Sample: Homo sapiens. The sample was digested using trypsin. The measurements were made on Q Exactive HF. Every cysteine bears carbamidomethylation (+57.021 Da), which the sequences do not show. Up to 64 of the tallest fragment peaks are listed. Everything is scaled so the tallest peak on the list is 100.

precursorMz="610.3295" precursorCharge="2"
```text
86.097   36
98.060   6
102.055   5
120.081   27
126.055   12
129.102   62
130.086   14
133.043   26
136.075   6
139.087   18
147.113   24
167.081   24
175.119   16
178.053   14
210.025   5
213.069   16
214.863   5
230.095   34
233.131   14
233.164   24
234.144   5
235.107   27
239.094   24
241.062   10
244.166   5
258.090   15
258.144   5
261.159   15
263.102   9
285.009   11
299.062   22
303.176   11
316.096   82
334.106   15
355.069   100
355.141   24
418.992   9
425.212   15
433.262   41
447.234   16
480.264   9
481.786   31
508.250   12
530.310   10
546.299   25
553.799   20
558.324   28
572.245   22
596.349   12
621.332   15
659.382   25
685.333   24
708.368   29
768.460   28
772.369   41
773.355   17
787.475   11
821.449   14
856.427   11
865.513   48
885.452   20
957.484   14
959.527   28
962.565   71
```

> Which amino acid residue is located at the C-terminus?
Lysine (K)

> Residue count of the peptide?
The peptide is 11 residues long.

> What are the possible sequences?
CPPPPLPINSK (99%)

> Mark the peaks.
* 962.57 = y9
* 129.10 = y1-H2O
* 865.51 = y8
* 433.26 = y8²⁺
* 86.10 = imm L/I
* 230.10 = a2
* 481.79 = y9²⁺
* 768.46 = y7
* 558.32 = y5
* 133.04 = a1
* 147.11 = y1
* 355.14 = b3
* 258.09 = b2
* 130.09 = y1-NH3
* 530.31 = y10²⁺
* 234.14 = y2
Looks chimeric with: EGM[+15.9949]LSIM[+15.9949]SYR, charge 2, m/z 609.78; its peaks: y1 175.12, b3 334.11, y3 425.21, y4 572.25, y5 685.33, y6 772.37, y7 885.45